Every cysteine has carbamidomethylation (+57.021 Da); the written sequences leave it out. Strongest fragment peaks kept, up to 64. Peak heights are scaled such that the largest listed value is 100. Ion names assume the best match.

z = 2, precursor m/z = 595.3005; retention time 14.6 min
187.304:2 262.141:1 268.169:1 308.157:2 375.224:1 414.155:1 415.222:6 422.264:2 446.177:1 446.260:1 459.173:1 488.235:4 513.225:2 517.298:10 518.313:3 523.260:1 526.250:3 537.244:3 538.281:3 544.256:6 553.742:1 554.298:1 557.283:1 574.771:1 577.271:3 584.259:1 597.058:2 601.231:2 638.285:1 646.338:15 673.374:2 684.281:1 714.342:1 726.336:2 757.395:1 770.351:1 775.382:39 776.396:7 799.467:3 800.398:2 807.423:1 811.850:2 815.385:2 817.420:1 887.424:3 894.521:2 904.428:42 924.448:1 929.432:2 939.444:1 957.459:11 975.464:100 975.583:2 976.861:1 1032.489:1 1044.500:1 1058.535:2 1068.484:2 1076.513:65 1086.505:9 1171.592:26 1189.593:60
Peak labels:
y2	262.141
b3-H2O	268.169
y3	375.224
b4	415.222
y4	446.260
internal-AEEE	459.173
y9++	488.235
y5	517.298
b5-H2O	526.250
b5	544.256
y6	646.338
b7-H2O	726.336
y7	775.382
b8	815.385
y8	904.428
y9-H2O	957.459
y9	975.464
y10	1076.513
parent	1189.593
Best hit: LTAEEEAALDK
Estimated confidence: high
Other possibilities: n/a
PTMs: none; Chemical formula: C50H84N12O21; Precursor error: -0.8 ppm; Share of listed intensity explained: 77%; Cleavages seen: 9 of 10; Neutral mass: 1188.586 Da; Residues whose order the peaks leave open: D10-K11

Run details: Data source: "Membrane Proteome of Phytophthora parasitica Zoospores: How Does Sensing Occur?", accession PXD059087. In terms of species, the sample is from Phytophthora nicotianae. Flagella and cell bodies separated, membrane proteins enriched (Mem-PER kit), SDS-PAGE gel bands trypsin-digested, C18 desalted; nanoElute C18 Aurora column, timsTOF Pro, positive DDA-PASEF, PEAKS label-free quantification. Sample details: material: zoospore cell body membrane fraction; time: zoospore stage; medium: V8 liquid medium, then 2% water agar for 7 days, zoospores released in water; extract: membrane-enriched (Mem-PER), SDS-PAGE gel band in-gel tryptic digest. Cleaved with trypsin. Data acquired on timsTOF Pro.